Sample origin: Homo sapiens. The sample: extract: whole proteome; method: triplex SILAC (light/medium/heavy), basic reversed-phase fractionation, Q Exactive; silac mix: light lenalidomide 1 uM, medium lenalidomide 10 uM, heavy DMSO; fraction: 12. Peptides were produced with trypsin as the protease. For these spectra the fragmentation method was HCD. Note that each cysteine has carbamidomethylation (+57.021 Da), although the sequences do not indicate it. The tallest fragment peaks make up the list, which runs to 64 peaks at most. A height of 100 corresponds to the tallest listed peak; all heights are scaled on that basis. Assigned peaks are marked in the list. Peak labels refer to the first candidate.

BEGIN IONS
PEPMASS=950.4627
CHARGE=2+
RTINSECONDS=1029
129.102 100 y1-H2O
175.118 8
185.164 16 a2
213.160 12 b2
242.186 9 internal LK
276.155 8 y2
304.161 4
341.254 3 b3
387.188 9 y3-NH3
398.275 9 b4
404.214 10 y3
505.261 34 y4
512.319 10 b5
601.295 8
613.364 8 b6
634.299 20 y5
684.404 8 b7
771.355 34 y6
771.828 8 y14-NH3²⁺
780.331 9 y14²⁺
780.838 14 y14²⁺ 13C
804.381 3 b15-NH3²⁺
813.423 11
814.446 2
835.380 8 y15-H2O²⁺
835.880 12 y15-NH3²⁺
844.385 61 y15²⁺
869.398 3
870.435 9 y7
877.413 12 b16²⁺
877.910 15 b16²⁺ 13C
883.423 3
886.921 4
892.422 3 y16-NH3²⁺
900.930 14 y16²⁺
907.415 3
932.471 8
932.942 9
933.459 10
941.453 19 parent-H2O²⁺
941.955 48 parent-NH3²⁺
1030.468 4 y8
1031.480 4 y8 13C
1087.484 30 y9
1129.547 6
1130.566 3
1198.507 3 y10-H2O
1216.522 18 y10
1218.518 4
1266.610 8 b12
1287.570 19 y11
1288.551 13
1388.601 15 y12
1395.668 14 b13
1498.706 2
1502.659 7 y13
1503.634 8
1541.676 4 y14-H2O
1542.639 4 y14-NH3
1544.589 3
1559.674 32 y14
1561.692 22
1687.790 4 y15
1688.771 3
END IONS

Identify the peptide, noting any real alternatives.
VLKGNTAEGCVHETQEK
Probability correct: 99%

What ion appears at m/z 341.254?
mz=341.254; ion=b3; description=the first 3 residues (VLK), charge 1+